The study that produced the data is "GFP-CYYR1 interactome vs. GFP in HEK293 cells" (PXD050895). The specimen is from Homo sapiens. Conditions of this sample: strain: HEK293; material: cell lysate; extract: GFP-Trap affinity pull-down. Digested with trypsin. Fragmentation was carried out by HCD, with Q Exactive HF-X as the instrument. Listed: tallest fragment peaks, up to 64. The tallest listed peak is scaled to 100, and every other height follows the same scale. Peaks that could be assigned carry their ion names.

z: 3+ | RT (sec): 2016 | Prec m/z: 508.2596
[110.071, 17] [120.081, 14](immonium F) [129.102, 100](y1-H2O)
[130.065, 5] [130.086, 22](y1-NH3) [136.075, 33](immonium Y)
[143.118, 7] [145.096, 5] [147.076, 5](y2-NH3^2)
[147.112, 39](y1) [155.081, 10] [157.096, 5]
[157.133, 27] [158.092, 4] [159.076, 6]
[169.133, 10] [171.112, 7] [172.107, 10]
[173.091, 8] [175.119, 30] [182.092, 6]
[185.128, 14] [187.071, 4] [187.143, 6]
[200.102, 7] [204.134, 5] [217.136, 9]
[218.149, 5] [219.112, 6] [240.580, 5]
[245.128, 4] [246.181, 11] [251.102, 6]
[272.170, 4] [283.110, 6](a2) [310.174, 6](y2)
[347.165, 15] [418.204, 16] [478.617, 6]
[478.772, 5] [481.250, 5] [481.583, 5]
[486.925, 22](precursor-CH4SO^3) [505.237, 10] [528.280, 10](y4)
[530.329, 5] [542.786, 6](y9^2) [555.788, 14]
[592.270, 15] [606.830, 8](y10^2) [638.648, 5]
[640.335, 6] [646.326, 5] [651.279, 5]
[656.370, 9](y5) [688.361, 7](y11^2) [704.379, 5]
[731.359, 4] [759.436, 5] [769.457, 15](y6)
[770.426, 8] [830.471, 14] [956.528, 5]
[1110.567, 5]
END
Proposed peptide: M[Oxidation]YKEEGLKAFYK - secure, 99%
Elemental formula: C71H107N15O20S
Error: +2.1 ppm
Intensity explained: 42%
Protein: Solute carrier family 25 member 3 (SLC25A3, Q00325)
Organism: Homo sapiens